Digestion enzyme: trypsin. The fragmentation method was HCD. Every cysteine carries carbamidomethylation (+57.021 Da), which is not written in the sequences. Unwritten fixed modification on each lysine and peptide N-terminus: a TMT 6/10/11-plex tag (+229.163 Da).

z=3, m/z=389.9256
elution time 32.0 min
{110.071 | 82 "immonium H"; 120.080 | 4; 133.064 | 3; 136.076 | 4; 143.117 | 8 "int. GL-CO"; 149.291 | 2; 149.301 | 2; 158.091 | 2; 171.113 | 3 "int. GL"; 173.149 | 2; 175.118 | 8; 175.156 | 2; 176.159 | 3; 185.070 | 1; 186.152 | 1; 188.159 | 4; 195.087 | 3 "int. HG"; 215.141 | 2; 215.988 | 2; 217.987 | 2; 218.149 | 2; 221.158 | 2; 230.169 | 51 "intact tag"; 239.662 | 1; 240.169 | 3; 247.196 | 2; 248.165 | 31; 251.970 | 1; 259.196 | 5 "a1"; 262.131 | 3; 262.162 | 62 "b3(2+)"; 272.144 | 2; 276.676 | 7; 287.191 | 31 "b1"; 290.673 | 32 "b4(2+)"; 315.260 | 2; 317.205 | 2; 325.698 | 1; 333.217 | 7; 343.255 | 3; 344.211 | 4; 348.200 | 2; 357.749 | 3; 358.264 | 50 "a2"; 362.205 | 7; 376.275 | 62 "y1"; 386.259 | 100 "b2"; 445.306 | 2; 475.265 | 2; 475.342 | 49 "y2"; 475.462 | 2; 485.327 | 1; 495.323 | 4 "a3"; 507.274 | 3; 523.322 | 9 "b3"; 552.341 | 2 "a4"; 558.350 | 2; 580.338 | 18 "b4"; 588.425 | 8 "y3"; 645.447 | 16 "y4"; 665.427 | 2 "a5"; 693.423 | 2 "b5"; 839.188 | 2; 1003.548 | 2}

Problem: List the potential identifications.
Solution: GVHGLVK
Match probability: 99%

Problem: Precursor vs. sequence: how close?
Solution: Calculation gives m/z 389.9253, hence an error of +0.7 ppm.

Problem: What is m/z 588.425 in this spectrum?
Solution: What appears at m/z 588.425 is y3, namely the last 3 residues (LVK), charge 1+.

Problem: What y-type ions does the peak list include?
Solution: y1, y2, y3 and y4.

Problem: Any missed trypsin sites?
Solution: There are none.